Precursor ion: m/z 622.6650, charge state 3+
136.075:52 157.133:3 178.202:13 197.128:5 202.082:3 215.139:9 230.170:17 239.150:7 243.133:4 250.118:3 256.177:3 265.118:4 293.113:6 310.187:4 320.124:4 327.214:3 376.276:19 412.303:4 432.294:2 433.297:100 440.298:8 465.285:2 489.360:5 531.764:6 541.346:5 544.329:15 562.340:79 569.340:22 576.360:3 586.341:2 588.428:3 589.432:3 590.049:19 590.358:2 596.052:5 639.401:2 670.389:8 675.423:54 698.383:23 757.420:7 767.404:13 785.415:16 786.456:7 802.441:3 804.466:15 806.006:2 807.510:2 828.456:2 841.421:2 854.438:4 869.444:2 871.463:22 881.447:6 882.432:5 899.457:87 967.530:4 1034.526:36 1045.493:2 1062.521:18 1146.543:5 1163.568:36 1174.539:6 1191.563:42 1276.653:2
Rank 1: VRALEESNYELEGK[+229.1629]
Probability: 99%
Not ruled out: none in contention
Bond coverage: 12 of 13; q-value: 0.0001; Measured neutral mass: 1864.973 Da
Peak assignments:
m/z 433.297: y2+
m/z 899.457: b8+
m/z 562.340: y3+
m/z 675.423: y4+
m/z 136.075: imm. Y
m/z 1191.563: b10+
m/z 1034.526: a9+
m/z 1163.568: a10+
m/z 698.383: b6+
m/z 871.463: a8+
m/z 569.340: b5+
m/z 376.276: y1+
m/z 1062.521: b9+
m/z 230.170: tag ion
m/z 785.415: b7+
m/z 804.466: y5+
m/z 544.329: y3-H2O+
m/z 767.404: b7-H2O+
m/z 215.139: int LE-CO
m/z 670.389: a6+
m/z 440.298: b4+
m/z 786.456: y5-H2O+
m/z 239.150: b2-NH3+
m/z 757.420: a7+
m/z 293.113: int YE
m/z 531.764: b9++
m/z 881.447: b8-H2O+
m/z 1174.539: b10-NH3+
m/z 882.432: b8-NH3+
m/z 541.346: a5+
m/z 243.133: int LE
m/z 310.187: b3-NH3+
m/z 412.303: a4+
m/z 265.118: int YE-CO
m/z 967.530: y6+
m/z 256.177: b2+
m/z 202.082: int SN
m/z 327.214: b3+
m/z 1045.493: b9-NH3+

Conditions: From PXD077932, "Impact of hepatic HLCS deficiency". Sample species: Mus musculus. Conditions of this sample: run type: fraction series; material: liver; genotype: Hlcs floxed; time: 24 h fasted; tmt mix: eGFP-injected control and iCre-injected Hlcs liver knockout; fraction: 9. Proteins were proteolysed with trypsin. The spectra come from Orbitrap Fusion Lumos, and fragmentation was by HCD.